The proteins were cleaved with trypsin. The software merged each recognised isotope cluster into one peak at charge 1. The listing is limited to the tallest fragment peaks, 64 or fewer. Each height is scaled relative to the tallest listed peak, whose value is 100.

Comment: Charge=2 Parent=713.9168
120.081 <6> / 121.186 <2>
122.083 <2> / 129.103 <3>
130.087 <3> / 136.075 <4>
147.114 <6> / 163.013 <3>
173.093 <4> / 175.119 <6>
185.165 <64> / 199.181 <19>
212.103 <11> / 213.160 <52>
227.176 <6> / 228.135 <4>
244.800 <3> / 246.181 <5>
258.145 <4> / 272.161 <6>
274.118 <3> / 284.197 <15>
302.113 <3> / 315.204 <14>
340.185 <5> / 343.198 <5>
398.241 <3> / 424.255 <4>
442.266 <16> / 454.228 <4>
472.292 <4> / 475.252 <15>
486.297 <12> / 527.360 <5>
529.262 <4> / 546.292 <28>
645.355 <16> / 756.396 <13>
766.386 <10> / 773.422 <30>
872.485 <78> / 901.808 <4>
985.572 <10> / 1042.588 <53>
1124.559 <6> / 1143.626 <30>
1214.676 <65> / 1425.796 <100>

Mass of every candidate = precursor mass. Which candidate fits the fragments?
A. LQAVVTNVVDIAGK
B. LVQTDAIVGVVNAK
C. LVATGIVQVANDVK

C.

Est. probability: 99%
Fragment assignments:
* 147.114 = y1
* 246.181 = y2
* 475.252 = y4
* 546.292 = y5
* 645.355 = y6
* 773.422 = y7
* 872.485 = y8
* 985.572 = y9
* 1042.588 = y10
* 1143.626 = y11
* 1214.676 = y12
* 213.160 = b2
* 284.197 = b3
* 442.266 = b5
* 129.103 = y1-H2O
* 130.087 = y1-NH3
* 343.198 = y3-H2O
* 529.262 = y5-NH3
* 756.396 = y7-NH3
* 424.255 = b5-H2O
* 185.165 = a2
* 173.093 = AT internal
* 228.135 = VQ internal
* 272.161 = VAT internal
* 398.241 = GIVQ internal